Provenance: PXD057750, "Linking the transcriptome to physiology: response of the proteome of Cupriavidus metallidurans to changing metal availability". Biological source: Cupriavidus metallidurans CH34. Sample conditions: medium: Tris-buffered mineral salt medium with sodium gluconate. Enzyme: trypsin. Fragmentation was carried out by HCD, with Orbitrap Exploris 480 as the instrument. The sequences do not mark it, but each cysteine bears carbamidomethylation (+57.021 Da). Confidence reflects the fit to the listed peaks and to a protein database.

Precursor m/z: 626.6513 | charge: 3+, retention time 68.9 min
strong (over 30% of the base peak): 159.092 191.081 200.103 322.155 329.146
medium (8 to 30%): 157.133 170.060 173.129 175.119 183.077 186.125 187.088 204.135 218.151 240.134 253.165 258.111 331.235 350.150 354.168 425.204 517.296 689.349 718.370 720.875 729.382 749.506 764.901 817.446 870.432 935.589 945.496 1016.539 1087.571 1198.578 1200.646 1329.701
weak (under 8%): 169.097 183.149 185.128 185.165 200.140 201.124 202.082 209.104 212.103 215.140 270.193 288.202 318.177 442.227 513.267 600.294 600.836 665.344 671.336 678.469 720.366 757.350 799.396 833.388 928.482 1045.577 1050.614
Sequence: YWAQELAAQKGDADLAK, 99%
Modifications: none | Elemental formula: C84H128N22O27 | Calculated monoisotopic mass: 1876.9319 Da | Precursor mass error: +0.1 ppm | Share of listed intensity explained: 57% | Bonds covered: 12 of 16 | Neutral mass: 1876.932 Da | Order taken from the database: Y1-W2, G11-D12, A13-D14, A16-K17
Peak assignments: 218.151 = y2, 331.235 = y3, 517.296 = y5, 689.349 = y7, 817.446 = y8, 945.496 = y9, 1016.539 = y10, 1087.571 = y11, 1200.646 = y12, 600.836 = y12(2+), 1329.701 = y13, 665.344 = y13(2+), 729.382 = y14(2+), 764.901 = y15(2+), 350.150 = b2, 200.140 = y2-H2O, 201.124 = y2-NH3, 671.336 = y7-H2O, 928.482 = y9-NH3, 720.366 = y14-H2O(2+), 720.875 = y14-NH3(2+), 322.155 = a2, 157.133 = int. LA-CO, 185.128 = int. LA, 186.125 = int. KG, 200.103 = int. AQ, 329.146 = int. AQE, 442.227 = int. AQEL, 159.092 = imm. W